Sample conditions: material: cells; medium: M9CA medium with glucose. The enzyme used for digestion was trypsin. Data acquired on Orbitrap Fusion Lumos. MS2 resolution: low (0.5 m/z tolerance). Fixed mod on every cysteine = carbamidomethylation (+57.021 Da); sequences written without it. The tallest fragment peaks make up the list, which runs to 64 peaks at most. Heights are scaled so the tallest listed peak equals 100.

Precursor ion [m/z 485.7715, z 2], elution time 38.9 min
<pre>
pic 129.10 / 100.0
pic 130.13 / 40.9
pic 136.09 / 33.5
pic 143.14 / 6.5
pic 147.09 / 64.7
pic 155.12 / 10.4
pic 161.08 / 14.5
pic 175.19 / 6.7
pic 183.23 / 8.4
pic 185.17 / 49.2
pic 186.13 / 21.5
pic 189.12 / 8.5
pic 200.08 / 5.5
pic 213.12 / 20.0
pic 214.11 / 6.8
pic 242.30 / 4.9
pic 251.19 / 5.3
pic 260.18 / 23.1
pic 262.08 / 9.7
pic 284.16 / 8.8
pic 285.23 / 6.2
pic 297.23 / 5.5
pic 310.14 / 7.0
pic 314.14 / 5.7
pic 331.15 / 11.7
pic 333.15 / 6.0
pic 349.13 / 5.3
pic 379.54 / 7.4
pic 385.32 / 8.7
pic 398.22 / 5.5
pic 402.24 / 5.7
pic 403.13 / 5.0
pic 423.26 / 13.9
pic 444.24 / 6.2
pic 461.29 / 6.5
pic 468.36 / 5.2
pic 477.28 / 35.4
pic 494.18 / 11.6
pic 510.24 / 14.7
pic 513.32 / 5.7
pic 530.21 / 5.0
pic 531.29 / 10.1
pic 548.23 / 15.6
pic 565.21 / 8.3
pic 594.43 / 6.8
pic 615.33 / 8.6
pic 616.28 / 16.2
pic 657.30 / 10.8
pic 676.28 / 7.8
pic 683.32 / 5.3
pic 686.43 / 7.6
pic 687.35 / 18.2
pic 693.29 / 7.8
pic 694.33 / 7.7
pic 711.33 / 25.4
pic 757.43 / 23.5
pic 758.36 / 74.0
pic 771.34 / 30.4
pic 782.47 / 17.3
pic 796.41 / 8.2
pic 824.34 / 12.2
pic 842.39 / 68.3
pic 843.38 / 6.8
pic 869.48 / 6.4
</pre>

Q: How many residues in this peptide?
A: A total of 8 residues.

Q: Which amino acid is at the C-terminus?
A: Lysine, symbol K.

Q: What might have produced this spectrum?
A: KANFSYLK [0.99]

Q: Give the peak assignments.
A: [(129.10, "y1-H2O"), (136.09, "Y immonium"), (147.09, "y1"), (200.08, "b2"), (260.18, "y2"), (297.23, "b3-NH3"), (314.14, "b3"), (423.26, "y3"), (444.24, "b4-NH3"), (461.29, "b4"), (510.24, "y4"), (530.21, "b5-H2O"), (531.29, "b5-NH3"), (548.23, "b5"), (657.30, "y5"), (683.32, "a6"), (693.29, "b6-H2O"), (711.33, "b6"), (771.34, "y6"), (796.41, "a7"), (824.34, "b7"), (842.39, "y7"), (843.38, "y7+i")]

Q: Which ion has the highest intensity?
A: m/z 129.10 corresponds to y1-H2O, i.e. the last residue (K), charge 1+ after loss of water.

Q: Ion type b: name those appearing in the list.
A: b2, b3, b4, b5, b6 and b7.